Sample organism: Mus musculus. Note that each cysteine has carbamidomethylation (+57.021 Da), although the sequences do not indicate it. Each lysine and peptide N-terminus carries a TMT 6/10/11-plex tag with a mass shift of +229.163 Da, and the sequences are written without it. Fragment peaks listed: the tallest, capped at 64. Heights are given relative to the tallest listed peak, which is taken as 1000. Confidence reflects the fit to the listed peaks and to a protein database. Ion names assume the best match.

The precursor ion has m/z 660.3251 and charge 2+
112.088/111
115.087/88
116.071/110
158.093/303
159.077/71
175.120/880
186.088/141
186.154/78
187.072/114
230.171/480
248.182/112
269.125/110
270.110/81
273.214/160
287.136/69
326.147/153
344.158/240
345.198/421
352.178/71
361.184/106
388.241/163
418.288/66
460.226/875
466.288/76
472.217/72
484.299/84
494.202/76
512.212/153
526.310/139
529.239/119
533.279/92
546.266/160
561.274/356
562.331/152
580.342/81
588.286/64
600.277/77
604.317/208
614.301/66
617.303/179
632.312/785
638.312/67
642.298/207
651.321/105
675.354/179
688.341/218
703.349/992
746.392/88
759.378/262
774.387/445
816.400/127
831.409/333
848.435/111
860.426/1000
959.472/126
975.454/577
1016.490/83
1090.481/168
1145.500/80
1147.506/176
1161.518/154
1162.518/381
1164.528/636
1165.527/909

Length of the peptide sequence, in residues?
11 residues long.

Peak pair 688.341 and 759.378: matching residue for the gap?
A residue mass of 71.037, that of alanine (A), matches the observed gap of 71.037.

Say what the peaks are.
* 112.088 = imm(R-NH3)
* 158.093 = y1-NH3
* 159.077 = int. GE-CO
* 175.120 = y1
* 186.088 = int. GQ
* 187.072 = int. GE
* 230.171 = intact tag
* 287.136 = y2-NH3
* 344.158 = y3-NH3
* 345.198 = b1
* 361.184 = y3
* 460.226 = b2
* 472.217 = y4-NH3
* 529.239 = y5-NH3
* 533.279 = a3
* 546.266 = y5
* 561.274 = b3
* 600.277 = y6-NH3
* 604.317 = a4
* 614.301 = b4-H2O
* 617.303 = y6
* 632.312 = b4
* 651.321 = parent-H2O²⁺
* 675.354 = a5
* 688.341 = y7
* 703.349 = b5
* 746.392 = a6
* 759.378 = y8
* 774.387 = b6
* 831.409 = b7
* 860.426 = y9
* 959.472 = b8
* 975.454 = y10
* 1016.490 = b9

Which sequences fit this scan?
N(deam)DTAAAGQGER
ID confidence: 99%

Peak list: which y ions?
y1, y3, y5, y6, y7, y8, y9 and y10.